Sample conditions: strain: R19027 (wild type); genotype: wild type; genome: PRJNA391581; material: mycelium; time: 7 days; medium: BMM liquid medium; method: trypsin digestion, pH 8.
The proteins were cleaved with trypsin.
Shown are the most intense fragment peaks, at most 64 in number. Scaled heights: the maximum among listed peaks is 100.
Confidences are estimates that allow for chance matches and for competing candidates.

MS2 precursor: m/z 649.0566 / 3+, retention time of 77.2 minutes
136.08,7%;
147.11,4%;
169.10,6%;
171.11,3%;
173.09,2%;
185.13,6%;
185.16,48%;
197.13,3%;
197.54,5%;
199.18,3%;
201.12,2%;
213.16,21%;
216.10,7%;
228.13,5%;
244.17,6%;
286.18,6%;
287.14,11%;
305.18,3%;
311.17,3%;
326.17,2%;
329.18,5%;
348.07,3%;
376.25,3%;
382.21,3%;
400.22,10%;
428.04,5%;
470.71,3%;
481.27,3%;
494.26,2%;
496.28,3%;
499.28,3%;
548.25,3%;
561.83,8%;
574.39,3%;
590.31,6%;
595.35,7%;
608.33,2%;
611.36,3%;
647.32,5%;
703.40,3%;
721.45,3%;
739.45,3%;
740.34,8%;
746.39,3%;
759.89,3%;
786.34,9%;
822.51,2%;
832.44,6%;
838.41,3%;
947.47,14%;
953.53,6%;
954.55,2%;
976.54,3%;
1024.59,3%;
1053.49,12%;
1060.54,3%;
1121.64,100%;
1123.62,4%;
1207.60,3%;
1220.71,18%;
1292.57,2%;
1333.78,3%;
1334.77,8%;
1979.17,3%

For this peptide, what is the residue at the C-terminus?
Lysine (K)

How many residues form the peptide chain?
18 residues in total.

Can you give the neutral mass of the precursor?
Neutral mass: 1944.148 Da; formula: (m/z − 1.00728) × 3.

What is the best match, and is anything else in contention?
VILNTAIVPAMTFVVTKK
Confidence in the match: firm, 99%

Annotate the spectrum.
m/z 147.11: y1
m/z 169.10: PA internal
m/z 173.09: TA internal
m/z 185.13: AI internal
m/z 185.16: a2
m/z 197.13: VP internal
m/z 201.12: VT internal
m/z 213.16: b2
m/z 216.10: NT internal
m/z 228.13: LN internal
m/z 286.18: TAI internal
m/z 287.14: NTA internal
m/z 311.17: LNT-H2O internal
m/z 329.18: LNT internal
m/z 376.25: y3
m/z 400.22: LNTA internal
m/z 548.25: PAMTF internal
m/z 574.39: y5
m/z 595.35: b6-NH3
m/z 647.32: PAMTFV internal
m/z 822.51: y7
m/z 1024.59: y9
m/z 1121.64: y10
m/z 1220.71: y11
m/z 1333.78: y12

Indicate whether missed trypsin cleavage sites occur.
Missed cleavage count: 1; located after K17.